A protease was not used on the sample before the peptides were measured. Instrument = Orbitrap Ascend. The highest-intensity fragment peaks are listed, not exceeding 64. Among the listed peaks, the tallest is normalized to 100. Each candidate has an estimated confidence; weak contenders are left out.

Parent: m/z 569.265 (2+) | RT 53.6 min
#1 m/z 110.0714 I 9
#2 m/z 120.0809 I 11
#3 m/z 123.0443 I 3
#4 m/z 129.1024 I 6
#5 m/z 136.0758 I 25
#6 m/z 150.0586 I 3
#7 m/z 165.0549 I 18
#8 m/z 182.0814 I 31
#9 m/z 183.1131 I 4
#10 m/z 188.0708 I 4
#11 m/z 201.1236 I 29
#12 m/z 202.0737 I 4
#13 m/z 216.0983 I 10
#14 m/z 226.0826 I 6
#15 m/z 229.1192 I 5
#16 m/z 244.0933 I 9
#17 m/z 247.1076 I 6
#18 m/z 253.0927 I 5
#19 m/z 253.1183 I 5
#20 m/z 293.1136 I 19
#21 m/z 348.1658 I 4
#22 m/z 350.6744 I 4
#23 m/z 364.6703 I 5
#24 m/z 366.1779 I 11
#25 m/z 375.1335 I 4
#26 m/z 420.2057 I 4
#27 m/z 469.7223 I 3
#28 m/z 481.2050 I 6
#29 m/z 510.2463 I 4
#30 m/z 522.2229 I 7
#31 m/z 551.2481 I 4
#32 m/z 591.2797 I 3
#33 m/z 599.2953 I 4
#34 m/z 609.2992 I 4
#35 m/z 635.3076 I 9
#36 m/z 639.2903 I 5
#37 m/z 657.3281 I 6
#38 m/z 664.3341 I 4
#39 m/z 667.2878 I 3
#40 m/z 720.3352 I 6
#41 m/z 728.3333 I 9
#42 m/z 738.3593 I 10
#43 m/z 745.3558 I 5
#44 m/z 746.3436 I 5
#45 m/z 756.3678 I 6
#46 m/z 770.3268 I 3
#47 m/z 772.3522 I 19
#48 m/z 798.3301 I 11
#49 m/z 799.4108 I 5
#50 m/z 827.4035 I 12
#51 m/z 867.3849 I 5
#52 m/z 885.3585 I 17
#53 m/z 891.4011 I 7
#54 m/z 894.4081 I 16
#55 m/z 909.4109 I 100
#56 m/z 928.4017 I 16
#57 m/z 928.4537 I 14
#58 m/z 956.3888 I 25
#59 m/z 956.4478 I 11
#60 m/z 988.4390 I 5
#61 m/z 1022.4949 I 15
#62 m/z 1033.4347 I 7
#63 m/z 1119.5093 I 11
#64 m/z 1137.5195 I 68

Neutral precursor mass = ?
The expression (m/z − 1.00728) × 2 evaluates to 1136.515 Da.

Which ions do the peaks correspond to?
imm H = 110.0714, imm F = 120.0809, imm Y = 136.0758, y1+ = 182.0814, a2+ = 201.1236, b2+ = 229.1192, HD internal = 253.0927, y2-H2O+ = 293.1136, b3-H2O+ = 348.1658, b3+ = 366.1779, b8-H2O++ = 469.7223, b4+ = 481.2050, b5+ = 609.2992, y5+ = 657.3281, b6-H2O+ = 738.3593, b6+ = 756.3678, y6+ = 772.3522, a7+ = 799.4108, b7+ = 827.4035, y7-H2O+ = 891.4011, y7+ = 909.4109, a8+ = 928.4537, b8+ = 956.4478, y8+ = 1022.4949, precursor+ = 1137.5195

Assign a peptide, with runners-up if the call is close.
  DIHDKFAEY | near certain, 99%

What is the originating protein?
RNA-binding protein 8A (RBM8A, Q9Y5S9), residues 88 to 96.

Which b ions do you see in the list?
b2, b3, b4, b5, b6, b7 and b8.

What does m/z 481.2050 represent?
At m/z 481.2050 the ion is b4+, which denotes the first 4 residues (DIHD), charge 1+.